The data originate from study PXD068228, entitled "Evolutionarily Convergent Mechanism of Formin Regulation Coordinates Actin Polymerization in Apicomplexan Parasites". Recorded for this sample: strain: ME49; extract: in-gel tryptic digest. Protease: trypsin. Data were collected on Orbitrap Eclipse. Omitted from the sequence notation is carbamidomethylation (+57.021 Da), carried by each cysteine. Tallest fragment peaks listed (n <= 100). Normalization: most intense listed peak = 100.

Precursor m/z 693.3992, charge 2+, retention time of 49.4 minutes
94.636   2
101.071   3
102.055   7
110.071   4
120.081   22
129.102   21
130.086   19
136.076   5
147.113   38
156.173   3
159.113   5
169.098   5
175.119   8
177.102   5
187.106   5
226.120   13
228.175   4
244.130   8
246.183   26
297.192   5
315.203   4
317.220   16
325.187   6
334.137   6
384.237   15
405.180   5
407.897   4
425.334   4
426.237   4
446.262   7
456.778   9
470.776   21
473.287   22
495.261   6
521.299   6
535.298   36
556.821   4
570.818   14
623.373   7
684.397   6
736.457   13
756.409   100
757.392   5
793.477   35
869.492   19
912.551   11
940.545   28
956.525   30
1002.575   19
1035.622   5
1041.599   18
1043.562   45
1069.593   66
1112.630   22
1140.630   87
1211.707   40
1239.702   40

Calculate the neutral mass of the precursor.
In daltons, 1384.784, from (m/z − 1.00728) × 2.

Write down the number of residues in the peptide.
It contains 13 residues.

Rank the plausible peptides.
LNRPAALGFEAVK
Reliability: 0.99

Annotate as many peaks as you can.
imm(E) 102.055, imm(F) 120.081, y1-H2O 129.102, y1-NH3 130.086, y1 147.113, internal PA 169.098, y2-H2O 228.175, y2 246.183, y3 317.220, b3 384.237, internal GFEA 405.180, y4 446.262, b9^2 470.776, b10^2 535.298, b11^2 570.818, b6 623.373, precursor-H2O^2 684.397, b7 736.457, b8 793.477, a9 912.551, b9 940.545, y10 1002.575, a10 1041.599, b10 1069.593, a11 1112.630, b11 1140.630, a12 1211.707, b12 1239.702
Probable second peptide in the scan: VGSVSSLPADGLQR (2+), giving y1 175.119, b3 244.130, y4 473.287, y7 756.409, y8 869.492, y9 956.525, y10 1043.562